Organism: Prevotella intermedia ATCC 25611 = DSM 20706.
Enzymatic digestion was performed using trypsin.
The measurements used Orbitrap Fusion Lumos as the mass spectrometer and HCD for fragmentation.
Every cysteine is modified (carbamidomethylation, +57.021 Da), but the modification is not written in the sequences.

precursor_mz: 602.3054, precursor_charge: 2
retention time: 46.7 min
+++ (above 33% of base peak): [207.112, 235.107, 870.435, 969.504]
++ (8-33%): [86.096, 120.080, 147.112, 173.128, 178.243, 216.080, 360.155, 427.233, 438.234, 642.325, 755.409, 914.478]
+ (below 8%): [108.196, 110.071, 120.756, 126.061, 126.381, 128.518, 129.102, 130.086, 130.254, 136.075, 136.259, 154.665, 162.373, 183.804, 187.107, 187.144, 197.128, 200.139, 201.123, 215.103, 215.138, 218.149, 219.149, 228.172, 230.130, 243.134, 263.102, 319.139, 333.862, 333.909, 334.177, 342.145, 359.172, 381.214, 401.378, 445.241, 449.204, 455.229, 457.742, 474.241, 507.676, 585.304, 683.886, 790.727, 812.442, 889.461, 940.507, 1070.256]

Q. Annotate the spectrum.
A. y1+ +K 147.112, y2+ +A 218.149, y3+ +Y 381.214, y4+ +G 438.234, y5+ +F 585.304, y6+ +G 642.325, y7+ +L 755.409, y8+ +D 870.435, y9+ +V 969.504, b2+ +SF 235.107, b3+ +V 334.177, b4+ +D 449.204, y1-H2O+ 129.102, y1-NH3+ 130.086, y2-H2O+ 200.139, y2-NH3+ 201.123, a2+ 207.112, internal-VD-CO 187.107, internal-VD 215.103, Imm-L/I 86.096, Imm-F 120.080, Imm-Y 136.075

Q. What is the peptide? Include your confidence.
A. SFVDLGFGYAK
How sure: 99%
Competing matches: none in contention

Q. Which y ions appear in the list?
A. y1, y2, y3, y4, y5, y6, y7, y8 and y9.

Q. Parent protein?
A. DKNYY family protein (CTM58_10830, A0A2M8TQL7), residues 57 to 67 (other genes whose proteins hold it: 12).

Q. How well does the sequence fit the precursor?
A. -0.8 ppm, based on a calculated m/z of 602.3059.

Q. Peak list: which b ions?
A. b2, b3 and b4.